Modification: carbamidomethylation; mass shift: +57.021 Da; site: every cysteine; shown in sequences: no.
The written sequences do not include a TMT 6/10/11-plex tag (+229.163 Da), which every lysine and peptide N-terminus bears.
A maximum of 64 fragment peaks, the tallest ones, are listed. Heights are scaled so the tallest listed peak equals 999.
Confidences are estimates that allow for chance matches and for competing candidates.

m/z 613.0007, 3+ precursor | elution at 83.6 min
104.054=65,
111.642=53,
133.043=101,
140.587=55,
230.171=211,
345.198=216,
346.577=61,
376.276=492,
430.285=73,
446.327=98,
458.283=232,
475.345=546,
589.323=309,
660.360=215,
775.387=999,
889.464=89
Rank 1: DIMADICSNLVK (very strong, 99%)
Mods: only the fixed ones | Formula: C73[13C]8H139N17[15N]2O24S2 | Calculated mass: 1835.9891 Da | Error: -4.8 ppm | Bonds covered: 7 of 11 | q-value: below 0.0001 | Protein's organism: Danio rerio | Precursor neutral mass: 1835.980 Da
Ion assignments:
104.054 imm(M)
133.043 imm(C(cam))
230.171 intact tag
345.198 b1
376.276 y1
430.285 a2
458.283 b2
475.345 y2
589.323 b3
660.360 b4
775.387 b5

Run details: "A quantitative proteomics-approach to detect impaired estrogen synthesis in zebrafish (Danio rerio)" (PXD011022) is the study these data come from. The sample material stems from Danio rerio. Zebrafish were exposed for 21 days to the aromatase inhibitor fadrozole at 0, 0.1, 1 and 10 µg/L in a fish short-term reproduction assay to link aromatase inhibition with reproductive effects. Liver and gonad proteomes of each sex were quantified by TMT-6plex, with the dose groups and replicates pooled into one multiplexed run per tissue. Sample details: material: testis; time: 21 days exposure. Digest: trypsin. Source instrument: Q Exactive.